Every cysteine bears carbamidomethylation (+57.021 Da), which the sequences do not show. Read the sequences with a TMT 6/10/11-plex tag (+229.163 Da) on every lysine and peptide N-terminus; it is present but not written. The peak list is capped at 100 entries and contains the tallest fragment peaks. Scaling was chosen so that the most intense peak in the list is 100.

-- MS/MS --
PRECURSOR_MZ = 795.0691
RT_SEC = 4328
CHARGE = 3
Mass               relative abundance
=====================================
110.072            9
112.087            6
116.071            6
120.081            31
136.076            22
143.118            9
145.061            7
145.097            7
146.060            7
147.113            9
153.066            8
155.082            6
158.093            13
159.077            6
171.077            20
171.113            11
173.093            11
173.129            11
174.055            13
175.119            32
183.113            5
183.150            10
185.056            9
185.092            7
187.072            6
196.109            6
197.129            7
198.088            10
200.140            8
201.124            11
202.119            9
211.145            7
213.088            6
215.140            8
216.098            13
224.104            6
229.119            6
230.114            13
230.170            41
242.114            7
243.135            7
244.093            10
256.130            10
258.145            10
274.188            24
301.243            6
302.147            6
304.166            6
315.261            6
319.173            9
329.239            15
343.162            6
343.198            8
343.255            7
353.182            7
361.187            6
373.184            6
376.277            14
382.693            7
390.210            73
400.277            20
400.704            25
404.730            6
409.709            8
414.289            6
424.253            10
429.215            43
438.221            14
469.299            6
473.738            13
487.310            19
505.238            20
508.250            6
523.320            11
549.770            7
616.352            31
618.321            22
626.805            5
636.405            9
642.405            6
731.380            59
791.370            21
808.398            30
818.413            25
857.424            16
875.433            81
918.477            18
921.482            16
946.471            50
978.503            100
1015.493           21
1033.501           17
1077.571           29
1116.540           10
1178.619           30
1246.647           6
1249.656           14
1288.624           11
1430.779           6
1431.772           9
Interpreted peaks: 175.119 is y1 +R, 319.173 is y3 +GS, 390.210 is y4 +A, 505.238 is y5 +D, 618.321 is y6 +I, 808.398 is y7 +W[Trp->Kynurenin], 921.482 is y8 +L, 978.503 is y9 +G, 1077.571 is y10 +V, 1178.619 is y11 +T, 1249.656 is y12 +A, 329.239 is b1 +V, 400.277 is b2 +A, 487.310 is b3 +S, 616.352 is b4 +E, 731.380 is b5 +D, 818.413 is b6 +S, 875.433 is b7 +G, 946.471 is b8 +A, 1033.501 is b9 +S, 158.093 is y1-NH3, 302.147 is y3-NH3, 373.184 is y4-NH3, 791.370 is y7-NH3, 469.299 is b3-H2O, 857.424 is b7-H2O, 1015.493 is b9-H2O, 1116.540 is b10-H2O, 1288.624 is b12-H2O, 301.243 is a1, 918.477 is a8, 143.118 is int(GL-CO), 145.061 is int(SG), 145.097 is int(TA-CO), 155.082 is int(TA-H2O), 159.077 is int(AS), 171.113 is int(GL), 173.093 is int(TA), 173.129 is int(TV-CO), 183.113 is int(TV-H2O), 187.072 is int(DA), 198.088 is int(SGA-H2O), 201.124 is int(TV), 216.098 is int(SGA), 229.119 is int(ID), 244.093 is int(DAG), 258.145 is int(TVG), 304.166 is int(LW[Trp->Kynurenin]), 361.187 is int(GLW[Trp->Kynurenin]), 112.087 is immonium R-NH3, 230.170 is intact tag
Shortlist:
* VASEDSGASTATVGLW[Trp->Kynurenin]IDAGSR | 90%
Elemental formula: C97[13C]4H164N27[15N]O38; Calculated monoisotopic mass: 2382.1866 Da; Precursor mass error: -0.5 ppm; Protein: Mitochondrial-processing peptidase subunit beta (UQCR-C1, Q9VFF0); Measured neutral mass: 2382.185 Da; Residues whose order the peaks leave open: G20-S21

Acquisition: Sample origin: Drosophila melanogaster. Conditions of this sample: extract: iPOND streptavidin pull-down of EdU-labelled nascent chromatin; multiplexed conditions: EdU pulse and thymidine chase replicates. The digest was prepared with trypsin. MS/MS fragmentation: HCD.